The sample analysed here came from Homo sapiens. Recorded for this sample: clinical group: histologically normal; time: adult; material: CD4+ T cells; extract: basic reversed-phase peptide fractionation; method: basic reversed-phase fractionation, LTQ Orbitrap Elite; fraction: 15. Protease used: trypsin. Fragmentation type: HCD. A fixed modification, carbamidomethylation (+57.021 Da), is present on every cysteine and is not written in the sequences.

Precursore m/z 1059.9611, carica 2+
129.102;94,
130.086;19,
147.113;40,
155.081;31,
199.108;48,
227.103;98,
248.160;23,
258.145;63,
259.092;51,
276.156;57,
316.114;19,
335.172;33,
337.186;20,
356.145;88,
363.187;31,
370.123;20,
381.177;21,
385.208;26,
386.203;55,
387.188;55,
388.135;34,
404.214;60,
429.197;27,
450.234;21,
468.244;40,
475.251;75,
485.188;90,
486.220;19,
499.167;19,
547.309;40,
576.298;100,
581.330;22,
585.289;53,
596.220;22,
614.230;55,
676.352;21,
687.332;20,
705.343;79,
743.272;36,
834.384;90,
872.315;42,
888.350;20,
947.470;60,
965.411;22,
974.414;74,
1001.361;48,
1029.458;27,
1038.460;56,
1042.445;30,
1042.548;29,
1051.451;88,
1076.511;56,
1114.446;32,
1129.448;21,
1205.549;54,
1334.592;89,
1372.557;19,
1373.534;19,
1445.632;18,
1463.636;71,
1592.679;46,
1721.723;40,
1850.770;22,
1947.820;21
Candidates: {"(+43.01)-KPEEEEEEELEETAQEK": "secure, 99%"}
Elemental formula: C86H135N21O41
Calculated mass: 2117.9124 Da
Precursor error: -2.3 ppm
Explained intensity: 71%
Protein: U3 small nucleolar RNA-interacting protein 2 (RRP9, O43818)
Location: 62-78
Precursor neutral mass: 2117.908 Da
Stretches of unproven order: none
Labelled peaks: y1 147.113 | y2 276.156 | y3 404.214 | y4 475.251 | y5 576.298 | y6 705.343 | y7 834.384 | y8 947.470 | y9 1076.511 | y10 1205.549 | y11 1334.592 | y12 1463.636 | y13 1592.679 | y14 1721.723 | y15 1850.770 | y16 1947.820 | y16^2+ 974.414 | y1-H2O 129.102 | y1-NH3 130.086 | y2-H2O 258.145 | y3-H2O 386.203 | y3-NH3 387.188 | y6-H2O 687.332 | y12-H2O 1445.632 | y16-H2O^2+ 965.411 | b3-NH3 381.177 | p-NH3^2+ 1051.451 | int(PE-CO) 199.108 | int(PE) 227.103 | int(EE) 259.092 | int(PEE) 356.145 | int(EEE-H2O) 370.123 | int(EEE) 388.135 | int(PEEE) 485.188 | int(PEEEE) 614.230 | int(PEEEEE) 743.272